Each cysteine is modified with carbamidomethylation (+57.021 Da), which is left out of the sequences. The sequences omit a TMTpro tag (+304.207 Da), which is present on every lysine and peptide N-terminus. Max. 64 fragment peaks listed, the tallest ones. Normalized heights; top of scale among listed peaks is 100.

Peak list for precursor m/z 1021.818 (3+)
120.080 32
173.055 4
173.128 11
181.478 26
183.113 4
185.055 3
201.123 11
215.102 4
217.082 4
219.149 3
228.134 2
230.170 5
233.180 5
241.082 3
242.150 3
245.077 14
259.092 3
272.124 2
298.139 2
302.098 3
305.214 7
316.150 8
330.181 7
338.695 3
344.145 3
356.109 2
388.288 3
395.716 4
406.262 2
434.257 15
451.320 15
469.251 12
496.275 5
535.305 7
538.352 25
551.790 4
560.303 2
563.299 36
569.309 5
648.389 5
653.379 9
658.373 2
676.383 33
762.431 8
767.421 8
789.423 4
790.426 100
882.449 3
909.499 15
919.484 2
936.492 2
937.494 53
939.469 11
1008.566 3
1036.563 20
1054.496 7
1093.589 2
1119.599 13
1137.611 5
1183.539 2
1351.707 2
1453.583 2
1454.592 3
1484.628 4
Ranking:
1. EELNFVTVDEVGDEEDGDNDSK 0.99
Bonds covered: 17 of 21
Peak assignments:
120.080 32 immonium F
173.055 4 GD internal
173.128 11 VT-CO internal
181.478 26 ?
183.113 4 VT-H2O internal
185.055 3 ?
201.123 11 VT internal
215.102 4 VD internal
217.082 4 DE-CO internal
219.149 3 ?
228.134 2 LN internal
230.170 5 ?
233.180 5 ?
241.082 3 EE-H2O internal
242.150 3 ?
245.077 14 DE internal
259.092 3 EE internal
272.124 2 VGD internal
298.139 2 TVD-H2O internal
302.098 3 GDE internal
305.214 7 cleaved tag
316.150 8 TVD internal
330.181 7 ?
338.695 3 ?
344.145 3 VDE internal
356.109 2 ?
388.288 3 ?
395.716 4 ?
406.262 2 a1
434.257 15 b1
451.320 15 y1
469.251 12 ?
496.275 5 ?
535.305 7 a2
538.352 25 y2
551.790 4 ?
560.303 2 ?
563.299 36 b2
569.309 5 ?
648.389 5 a3
653.379 9 y3
658.373 2 b3-H2O
676.383 33 b3
762.431 8 a4
767.421 8 y4
789.423 4 ?
790.426 100 b4
882.449 3 y5
909.499 15 a5
919.484 2 b5-H2O
936.492 2 ?
937.494 53 b5
939.469 11 y6
1008.566 3 a6
1036.563 20 b6
1054.496 7 y7
1093.589 2 ?
1119.599 13 b7-H2O
1137.611 5 b7
1183.539 2 y8
1351.707 2 b9
1453.583 2 ?
1454.592 3 ?
1484.628 4 y11

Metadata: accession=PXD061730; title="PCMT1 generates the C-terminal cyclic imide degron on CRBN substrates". Organisms in this study: Homo sapiens and Mus musculus. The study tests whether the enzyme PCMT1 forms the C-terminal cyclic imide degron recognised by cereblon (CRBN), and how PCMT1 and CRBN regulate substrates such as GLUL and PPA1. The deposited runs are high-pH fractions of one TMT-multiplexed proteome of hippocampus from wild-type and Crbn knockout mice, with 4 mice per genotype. Conditions of this sample: run type: fraction series; material: hippocampus; tmt channels: wild type and Crbn knockout mice (4 each); fraction: 4. Digested with trypsin. The mass spectrometer used was Orbitrap Eclipse, with HCD as the fragmentation method.